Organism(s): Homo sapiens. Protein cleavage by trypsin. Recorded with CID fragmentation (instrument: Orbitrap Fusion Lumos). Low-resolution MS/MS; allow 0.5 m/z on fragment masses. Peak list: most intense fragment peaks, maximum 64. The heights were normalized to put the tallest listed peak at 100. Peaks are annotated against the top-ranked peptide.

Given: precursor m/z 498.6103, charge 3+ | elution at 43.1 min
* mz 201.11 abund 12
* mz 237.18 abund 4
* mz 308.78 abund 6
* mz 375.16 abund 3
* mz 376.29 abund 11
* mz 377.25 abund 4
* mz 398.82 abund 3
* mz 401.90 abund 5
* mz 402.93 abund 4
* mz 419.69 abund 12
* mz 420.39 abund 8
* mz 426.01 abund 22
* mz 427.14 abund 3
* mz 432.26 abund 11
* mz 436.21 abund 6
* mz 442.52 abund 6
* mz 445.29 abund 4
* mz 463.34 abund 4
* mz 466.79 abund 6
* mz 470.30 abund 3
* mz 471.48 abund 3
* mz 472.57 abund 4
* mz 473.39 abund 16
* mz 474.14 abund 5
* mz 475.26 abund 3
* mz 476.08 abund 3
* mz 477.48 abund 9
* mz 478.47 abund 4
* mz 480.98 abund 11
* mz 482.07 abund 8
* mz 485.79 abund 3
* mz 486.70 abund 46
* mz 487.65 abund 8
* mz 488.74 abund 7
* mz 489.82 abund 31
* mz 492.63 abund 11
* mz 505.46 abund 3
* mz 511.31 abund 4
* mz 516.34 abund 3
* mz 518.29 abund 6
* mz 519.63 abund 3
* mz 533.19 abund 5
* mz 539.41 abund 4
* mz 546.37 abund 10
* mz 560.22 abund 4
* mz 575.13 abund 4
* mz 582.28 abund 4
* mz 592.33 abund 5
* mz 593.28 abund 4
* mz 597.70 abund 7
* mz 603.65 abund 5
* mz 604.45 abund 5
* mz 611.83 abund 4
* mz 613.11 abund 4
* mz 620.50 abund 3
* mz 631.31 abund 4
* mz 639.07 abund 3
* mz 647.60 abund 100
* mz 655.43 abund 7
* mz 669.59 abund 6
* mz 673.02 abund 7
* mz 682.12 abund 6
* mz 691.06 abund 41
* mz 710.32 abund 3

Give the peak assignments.
mz,ion
201.11,b2
376.29,y1
377.25,y1 isotope
432.26,y6++ or y10+++
473.39,y2
480.98,y7-H2O++
489.82,y7++
492.63,prec-H2O+++
516.34,b5
546.37,y8++
631.31,b6
647.60,y10++
669.59,y4
691.06,y11++

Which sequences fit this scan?
ISSDLDGHPVPK(tmt), confident

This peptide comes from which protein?
Transketolase (TKT, P29401), residues 103 to 114.

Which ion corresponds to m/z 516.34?
At m/z 516.34 the ion is b5, which denotes the first 5 residues (ISSDL), charge 1+.